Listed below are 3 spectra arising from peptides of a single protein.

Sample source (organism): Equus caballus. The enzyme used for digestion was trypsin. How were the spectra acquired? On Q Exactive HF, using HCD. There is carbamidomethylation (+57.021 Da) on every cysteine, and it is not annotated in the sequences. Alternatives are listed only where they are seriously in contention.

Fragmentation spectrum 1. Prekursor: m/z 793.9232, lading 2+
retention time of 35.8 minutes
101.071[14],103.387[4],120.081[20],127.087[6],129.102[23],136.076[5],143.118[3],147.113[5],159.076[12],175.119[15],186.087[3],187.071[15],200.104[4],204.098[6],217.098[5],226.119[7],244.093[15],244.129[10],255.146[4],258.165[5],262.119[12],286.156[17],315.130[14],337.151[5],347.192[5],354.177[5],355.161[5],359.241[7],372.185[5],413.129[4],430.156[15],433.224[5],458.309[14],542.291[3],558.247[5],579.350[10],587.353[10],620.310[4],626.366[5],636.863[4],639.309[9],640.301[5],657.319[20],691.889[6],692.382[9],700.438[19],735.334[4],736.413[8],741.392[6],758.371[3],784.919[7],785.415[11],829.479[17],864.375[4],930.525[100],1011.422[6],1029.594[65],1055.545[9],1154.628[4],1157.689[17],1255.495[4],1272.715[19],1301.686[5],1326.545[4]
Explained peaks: 175.119 [y1 +R], 359.241 [y3 +AL], 458.309 [y4 +V], 587.353 [y5 +E], 700.438 [y6 +L], 829.479 [y7 +E], 930.525 [y8 +T], 1029.594 [y9 +V], 1157.689 [y10 +K], 579.350 [y10++], 1272.715 [y11 +D], 636.863 [y11++], 736.413 [y13++ +AQ], 187.071 [b2 +DA], 315.130 [b3 +Q], 430.156 [b4 +D], 558.247 [b5 +K], 657.319 [b6 +V], 758.371 [b7 +T], 691.889 [y12-H2O++], 692.382 [y12-NH3++], 413.129 [b4-NH3], 639.309 [b6-H2O], 640.301 [b6-NH3], 159.076 [a2], 784.919 [parent-H2O++], 785.415 [parent-NH3++], 200.104 [int AQ], 244.093 [int QD], 244.129 [int DK], 101.071 [Imm-Q]
Candidate: DAQDKVTELEVALR (confident, 99%)

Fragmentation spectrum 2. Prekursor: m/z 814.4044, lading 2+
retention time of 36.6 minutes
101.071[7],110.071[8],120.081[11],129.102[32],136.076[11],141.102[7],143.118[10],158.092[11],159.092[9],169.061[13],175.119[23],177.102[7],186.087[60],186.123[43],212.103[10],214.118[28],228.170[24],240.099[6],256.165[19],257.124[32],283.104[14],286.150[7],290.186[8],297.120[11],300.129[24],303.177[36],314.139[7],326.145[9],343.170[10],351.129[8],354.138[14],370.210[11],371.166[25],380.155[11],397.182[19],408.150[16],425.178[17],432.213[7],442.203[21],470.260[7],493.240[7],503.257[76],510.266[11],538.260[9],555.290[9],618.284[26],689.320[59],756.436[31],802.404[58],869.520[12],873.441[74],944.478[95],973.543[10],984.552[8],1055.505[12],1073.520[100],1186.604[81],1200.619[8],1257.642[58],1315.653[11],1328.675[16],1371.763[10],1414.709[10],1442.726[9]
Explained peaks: 175.119 [y1 +R], 303.177 [y2 +Q], 503.257 [y4 +AE], 618.284 [y5 +D], 689.320 [y6 +A], 802.404 [y7 +I], 873.441 [y8 +A], 944.478 [y9 +A], 1073.520 [y10 +E], 1186.604 [y11 +L], 1257.642 [y12 +A], 1328.675 [y13 +A], 1442.726 [y14 +N], 186.087 [b2 +GQ], 300.129 [b3 +N], 371.166 [b4 +A], 442.203 [b5 +A], 555.290 [b6 +L], 286.150 [y2-NH3], 1055.505 [y10-H2O], 169.061 [b2-NH3], 283.104 [b3-NH3], 354.138 [b4-NH3], 425.178 [b5-NH3], 538.260 [b6-NH3], 158.092 [a2], 343.170 [a4], 256.165 [int AAL], 257.124 [int NAA], 370.210 [int NAAL], 101.071 [Imm-Q]
Candidate: GQNAALEAAIADAEQR (confident, 99%)

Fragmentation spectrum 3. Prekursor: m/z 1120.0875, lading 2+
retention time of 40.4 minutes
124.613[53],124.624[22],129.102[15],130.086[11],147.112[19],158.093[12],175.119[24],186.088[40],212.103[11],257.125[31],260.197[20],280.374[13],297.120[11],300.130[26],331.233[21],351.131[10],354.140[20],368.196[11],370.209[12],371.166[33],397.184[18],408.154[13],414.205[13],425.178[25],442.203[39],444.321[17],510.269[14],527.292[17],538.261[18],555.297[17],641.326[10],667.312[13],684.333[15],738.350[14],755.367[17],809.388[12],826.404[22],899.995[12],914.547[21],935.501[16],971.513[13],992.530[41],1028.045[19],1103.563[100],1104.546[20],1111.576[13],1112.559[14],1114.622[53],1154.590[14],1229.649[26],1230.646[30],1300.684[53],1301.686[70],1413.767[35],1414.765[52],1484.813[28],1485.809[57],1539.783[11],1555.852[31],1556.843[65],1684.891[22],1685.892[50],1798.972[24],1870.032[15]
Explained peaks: 147.112 [y1 +K], 260.197 [y2 +I], 331.233 [y3 +A], 444.321 [y4 +L], 914.547 [y8], 1114.622 [y10 +AE], 1229.649 [y11 +D], 1300.684 [y12 +A], 1413.767 [y13 +I], 1484.813 [y14 +A], 1555.852 [y15 +A], 1684.891 [y16 +E], 186.088 [b2 +GQ], 300.130 [b3 +N], 371.166 [b4 +A], 442.203 [b5 +A], 555.297 [b6 +L], 684.333 [b7 +E], 755.367 [b8 +A], 826.404 [b9 +A], 129.102 [y1-H2O], 130.086 [y1-NH3], 354.140 [b4-NH3], 425.178 [b5-NH3], 538.261 [b6-NH3], 667.312 [b7-NH3], 738.350 [b8-NH3], 809.388 [b9-NH3], 992.530 [b11-H2O], 158.093 [a2], 527.292 [a6], 1111.576 [parent-NH3++], 257.125 [int NAA], 370.209 [int NAAL], 1230.646 [y11 M+1], 1301.686 [y12 M+1], 1414.765 [y13 M+1]
Candidate: GQNAALEAAIADAEQRGELAIK (confident, 99%)

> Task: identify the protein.
Keratin, type II cytoskeletal 8 (KRT8, A0A5F5PVN6).

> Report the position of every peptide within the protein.
GQNAALEAAIADAEQR (332-347), GQNAALEAAIADAEQRGELAIK (332-353), DAQDKVTELEVALR (354-367).

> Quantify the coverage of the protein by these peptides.
7% of the protein: 36 of 513 residues.